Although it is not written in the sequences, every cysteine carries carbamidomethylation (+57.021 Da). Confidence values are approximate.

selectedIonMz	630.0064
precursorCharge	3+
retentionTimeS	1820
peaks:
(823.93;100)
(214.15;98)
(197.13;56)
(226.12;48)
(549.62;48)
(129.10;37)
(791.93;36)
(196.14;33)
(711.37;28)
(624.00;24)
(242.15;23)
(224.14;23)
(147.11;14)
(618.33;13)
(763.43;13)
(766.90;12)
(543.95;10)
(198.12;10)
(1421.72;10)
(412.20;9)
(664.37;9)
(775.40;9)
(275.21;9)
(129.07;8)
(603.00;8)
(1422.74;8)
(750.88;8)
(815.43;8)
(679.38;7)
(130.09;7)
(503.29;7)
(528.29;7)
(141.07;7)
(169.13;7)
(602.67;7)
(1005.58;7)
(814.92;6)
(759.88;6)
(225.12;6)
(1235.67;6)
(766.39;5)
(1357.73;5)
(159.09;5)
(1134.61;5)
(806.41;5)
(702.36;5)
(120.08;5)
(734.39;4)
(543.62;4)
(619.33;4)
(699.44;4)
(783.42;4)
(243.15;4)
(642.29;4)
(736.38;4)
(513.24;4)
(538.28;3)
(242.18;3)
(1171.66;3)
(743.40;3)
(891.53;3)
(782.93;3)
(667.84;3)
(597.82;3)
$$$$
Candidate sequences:
  QLPQWTENKVEM(+15.99)IKK (prob. 99%)
PTMs: oxidation on M12 | Chemical formula: C84H138N22O25S | Theoretical neutral mass: 1886.9924 Da | Precursor error: +2.6 ppm | Matched intensity: 74% | Protein: Vitellogenin-6 (vit-6, P18948) | Residues: 338-352 | Species: Caenorhabditis elegans | Stretches of unproven order: Q1-L2, E11-I13
Fragment matches: 129.10 is y1-H2O, 130.09 is y1-NH3, 147.11 is y1, 159.09 is Imm-W, 198.12 is internal-PQ-CO, 214.15 is a2, 224.14 is b2-H2O, 225.12 is b2-NH3, 226.12 is internal-PQ, 242.15 is b2, 275.21 is y2, 412.20 is internal-PQW, 503.29 is y8^2, 513.24 is internal-PQWT, 549.62 is y13^3, 618.33 is y10^2, 624.00 is prec-H2O^3, 642.29 is internal-PQWTE, 664.37 is y5, 679.38 is y11-CH4SO^2, 699.44 is y6-CH4SO, 702.36 is y11-H2O^2, 711.37 is y11^2, 736.38 is b6-H2O, 763.43 is y6, 766.39 is y12-H2O^2, 766.90 is y12-NH3^2, 775.40 is y12^2, 791.93 is y13-CH4SO^2, 814.92 is y13-H2O^2, 815.43 is y13-H2O^2 iso1, 823.93 is y13^2, 891.53 is y7, 1005.58 is y8, 1134.61 is y9, 1171.66 is y10-CH4SO, 1235.67 is y10

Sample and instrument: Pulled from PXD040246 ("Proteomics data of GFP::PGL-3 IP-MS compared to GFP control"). Source organism: Caenorhabditis elegans. Conditions of this sample: material: embryos; treatment: heat stress (26 °C); extract: GFP-Trap immunoprecipitation. Digested with trypsin. Acquired on Orbitrap Exploris 480 with HCD.